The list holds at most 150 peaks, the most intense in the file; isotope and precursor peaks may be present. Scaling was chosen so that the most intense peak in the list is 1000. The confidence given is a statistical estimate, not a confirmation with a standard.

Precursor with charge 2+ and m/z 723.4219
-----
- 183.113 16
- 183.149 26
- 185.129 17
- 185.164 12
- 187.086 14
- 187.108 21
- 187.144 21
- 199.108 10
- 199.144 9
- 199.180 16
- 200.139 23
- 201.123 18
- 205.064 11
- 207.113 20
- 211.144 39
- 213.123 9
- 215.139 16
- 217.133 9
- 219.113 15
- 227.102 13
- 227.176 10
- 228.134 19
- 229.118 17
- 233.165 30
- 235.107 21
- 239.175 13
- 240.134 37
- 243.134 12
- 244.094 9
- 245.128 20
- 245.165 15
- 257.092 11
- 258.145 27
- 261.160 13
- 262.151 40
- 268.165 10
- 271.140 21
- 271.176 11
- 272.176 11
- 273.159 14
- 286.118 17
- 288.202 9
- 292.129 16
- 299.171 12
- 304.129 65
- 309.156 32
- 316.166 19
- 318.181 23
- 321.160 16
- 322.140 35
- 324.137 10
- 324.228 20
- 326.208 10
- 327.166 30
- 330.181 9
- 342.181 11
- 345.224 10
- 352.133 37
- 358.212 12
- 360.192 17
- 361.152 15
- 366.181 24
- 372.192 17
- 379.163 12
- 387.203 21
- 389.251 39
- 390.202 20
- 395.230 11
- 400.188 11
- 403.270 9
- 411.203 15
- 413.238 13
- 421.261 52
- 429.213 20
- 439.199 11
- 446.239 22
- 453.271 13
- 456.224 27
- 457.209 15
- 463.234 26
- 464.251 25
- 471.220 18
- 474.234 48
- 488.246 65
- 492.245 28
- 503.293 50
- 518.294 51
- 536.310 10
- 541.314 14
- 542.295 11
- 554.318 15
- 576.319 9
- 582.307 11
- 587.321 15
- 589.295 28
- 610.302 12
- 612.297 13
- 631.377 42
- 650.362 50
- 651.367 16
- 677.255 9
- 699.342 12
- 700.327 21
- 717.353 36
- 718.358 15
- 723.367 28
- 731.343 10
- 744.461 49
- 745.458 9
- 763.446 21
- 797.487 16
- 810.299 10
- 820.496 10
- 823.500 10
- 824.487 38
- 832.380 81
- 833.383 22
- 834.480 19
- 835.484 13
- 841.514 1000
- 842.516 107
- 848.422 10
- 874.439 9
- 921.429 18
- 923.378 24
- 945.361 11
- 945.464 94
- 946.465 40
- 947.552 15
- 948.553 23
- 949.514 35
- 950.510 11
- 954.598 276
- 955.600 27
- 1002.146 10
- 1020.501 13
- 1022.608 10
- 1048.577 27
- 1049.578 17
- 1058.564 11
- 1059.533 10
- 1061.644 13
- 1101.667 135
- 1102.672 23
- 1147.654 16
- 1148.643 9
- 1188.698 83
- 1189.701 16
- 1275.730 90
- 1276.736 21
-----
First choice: GLSSFLPLIETLR
Match probability: 99%
Alternatives: -
PTMs: none | Chemical formula: C67H112N16O19 | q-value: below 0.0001 | Source protein: Transcriptional regulator, NusG/RfaH family (CT0622, Q8KER2) | Protein's organism: Chlorobaculum tepidum | Observed mass: 1444.829 Da | Order not fixed by the main ion series: G1-L2, L12-R13
Labelled peaks: int LS-H2O (183.11) | int LP-CO (183.15) | int TL-CO (187.14) | int LI-CO (199.18) | int LS (201.12) | int SF-CO (207.11) | int LP (211.14) | int TL (215.14) | int LI (227.18) | int FL-CO (233.17) | int SF (235.11) | b3-H2O (240.13) | int IE (243.13) | b3 (258.15) | int FL (261.16) | y2-NH3 (271.18) | y2 (288.20) | int SSF-H2O (304.13) | int SSF (322.14) | int LPL (324.23) | b4-H2O (327.17) | int FLP (358.21) | y3 (389.25) | y7^2 (421.26) | int PLIE (453.27) | a5 (464.25) | b5-H2O (474.23) | b5 (492.25) | y4 (518.29) | int PLIET (554.32) | b6-H2O (587.32) | y5 (631.38) | y6 (744.46) | y6 M+1 (745.46) | y7-H2O (823.50) | y7-NH3 (824.49) | y7 (841.51) | y7 M+1 (842.52) | y8 (954.60) | y8 M+1 (955.60) | y9 (1101.67) | y9 M+1 (1102.67) | y10 (1188.70) | y10 M+1 (1189.70) | y11 (1275.73) | y11 M+1 (1276.74)

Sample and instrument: Taxonomy: Chlorobaculum tepidum TLS. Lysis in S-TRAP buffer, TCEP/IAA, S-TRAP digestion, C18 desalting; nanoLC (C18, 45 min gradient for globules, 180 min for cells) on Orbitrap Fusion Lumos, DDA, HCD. Sample details: material: whole cell lysate; time: 20 hours post incubation. The digest was prepared with trypsin. Fragmentation was done with HCD.